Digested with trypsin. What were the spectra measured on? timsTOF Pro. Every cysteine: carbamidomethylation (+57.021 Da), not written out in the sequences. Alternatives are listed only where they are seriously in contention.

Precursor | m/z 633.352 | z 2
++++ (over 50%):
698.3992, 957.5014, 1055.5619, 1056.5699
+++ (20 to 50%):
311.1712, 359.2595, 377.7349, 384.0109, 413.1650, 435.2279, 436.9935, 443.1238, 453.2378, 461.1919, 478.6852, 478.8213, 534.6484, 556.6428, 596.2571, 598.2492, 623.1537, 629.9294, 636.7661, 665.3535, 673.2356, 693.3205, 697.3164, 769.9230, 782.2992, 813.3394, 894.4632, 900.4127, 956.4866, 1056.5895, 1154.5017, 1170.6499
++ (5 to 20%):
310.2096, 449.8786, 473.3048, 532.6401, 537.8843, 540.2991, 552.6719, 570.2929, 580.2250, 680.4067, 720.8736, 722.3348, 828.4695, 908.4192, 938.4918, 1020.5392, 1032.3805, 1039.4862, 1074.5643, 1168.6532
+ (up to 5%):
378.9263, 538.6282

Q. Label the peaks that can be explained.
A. y3 +LVK (359.2595) | y4 +N (473.3048) | y8 (956.4866) | y9 +V (1055.5619) | y10 +L (1168.6532) | b3 +PLV (310.2096) | b6 +EEP (665.3535) | b9 +QNL (1020.5392) | y8-18 (938.4918)

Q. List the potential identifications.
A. PLVEEPQNLVK - 0.99

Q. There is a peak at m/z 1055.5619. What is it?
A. That's y9 at m/z 1055.5619, in other words the last 9 residues (VEEPQNLVK), charge 1+.

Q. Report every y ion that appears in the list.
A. y3, y4, y8, y9 and y10.

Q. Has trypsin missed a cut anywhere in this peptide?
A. Missed sites: 0.